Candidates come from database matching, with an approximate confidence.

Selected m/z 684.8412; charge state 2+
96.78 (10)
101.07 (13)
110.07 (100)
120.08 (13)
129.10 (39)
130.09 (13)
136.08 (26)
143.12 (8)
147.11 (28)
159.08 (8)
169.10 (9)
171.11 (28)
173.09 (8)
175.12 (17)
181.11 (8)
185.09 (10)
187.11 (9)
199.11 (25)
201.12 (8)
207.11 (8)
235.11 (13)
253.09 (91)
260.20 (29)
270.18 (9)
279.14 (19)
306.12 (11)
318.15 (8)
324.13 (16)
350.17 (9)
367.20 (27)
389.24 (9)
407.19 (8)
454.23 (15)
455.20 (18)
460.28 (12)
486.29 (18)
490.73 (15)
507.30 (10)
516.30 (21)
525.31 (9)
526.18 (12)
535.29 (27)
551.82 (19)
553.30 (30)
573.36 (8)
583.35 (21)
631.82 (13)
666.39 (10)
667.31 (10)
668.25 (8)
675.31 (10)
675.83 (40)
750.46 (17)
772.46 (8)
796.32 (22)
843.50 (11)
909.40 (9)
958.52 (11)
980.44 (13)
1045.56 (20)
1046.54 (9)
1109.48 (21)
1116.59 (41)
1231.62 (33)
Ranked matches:
1. HDASDAAQLAELK, very high, 99%
Theoretical neutral mass: 1367.6681 Da
Intensity explained: 53%
Bonds covered: 10 of 12
Observed mass: 1367.668 Da
Specificity: one end was not made by the enzyme
Fragment annotation:
110.07 → imm. H
253.09 → b2
1116.59 → y11
675.83 → prec-H2O++
129.10 → y1-H2O
1231.62 → y12
260.20 → y2
147.11 → y1
796.32 → b8
1109.48 → b11
1045.56 → y10
455.20 → b9++
324.13 → b3
490.73 → b10++
130.09 → y1-NH3
101.07 → imm. Q
980.44 → b10
460.28 → y4
306.12 → b3-H2O
958.52 → y9
909.40 → b9
389.24 → y3
573.36 → y5
159.08 → int(AS)
772.46 → y7

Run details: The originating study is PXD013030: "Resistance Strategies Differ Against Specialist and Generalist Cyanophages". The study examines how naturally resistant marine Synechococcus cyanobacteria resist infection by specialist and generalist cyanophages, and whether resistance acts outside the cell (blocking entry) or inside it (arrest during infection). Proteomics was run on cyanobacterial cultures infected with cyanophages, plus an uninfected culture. Sample conditions: organism: Synechococcus; treatment: cyanophage infection. Proteins were cut into peptides with trypsin. These are HCD spectra acquired on Q Exactive.